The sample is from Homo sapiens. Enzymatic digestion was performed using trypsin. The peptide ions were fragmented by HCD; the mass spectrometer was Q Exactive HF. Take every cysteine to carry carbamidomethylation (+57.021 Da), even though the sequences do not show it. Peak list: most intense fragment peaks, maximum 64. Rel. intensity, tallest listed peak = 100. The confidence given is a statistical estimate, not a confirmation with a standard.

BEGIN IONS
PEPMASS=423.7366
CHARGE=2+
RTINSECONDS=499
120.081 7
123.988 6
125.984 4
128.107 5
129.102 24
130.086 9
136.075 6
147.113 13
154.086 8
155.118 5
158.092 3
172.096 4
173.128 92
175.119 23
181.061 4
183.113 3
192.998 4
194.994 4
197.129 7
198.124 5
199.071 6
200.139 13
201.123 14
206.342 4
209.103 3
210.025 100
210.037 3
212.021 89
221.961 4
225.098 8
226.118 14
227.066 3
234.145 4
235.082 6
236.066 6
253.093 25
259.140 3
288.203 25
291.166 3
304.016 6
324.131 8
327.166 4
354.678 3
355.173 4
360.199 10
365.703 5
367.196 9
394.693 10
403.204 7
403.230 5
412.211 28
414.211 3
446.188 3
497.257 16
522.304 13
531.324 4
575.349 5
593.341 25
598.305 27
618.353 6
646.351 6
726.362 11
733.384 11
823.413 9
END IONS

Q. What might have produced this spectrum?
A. {"LSDKDLR": "very strong"}

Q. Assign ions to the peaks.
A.
| m/z | ion |
|---|---|
| 158.092 | y1-NH3 |
| 173.128 | a2 |
| 175.119 | y1 |
| 183.113 | b2-H2O |
| 201.123 | b2 |
| 288.203 | y2 |
| 367.196 | y6(2+) |
| 403.230 | y3 |
| 446.188 | SDKD internal |
| 531.324 | y4 |
| 646.351 | y5 |
| 733.384 | y6 |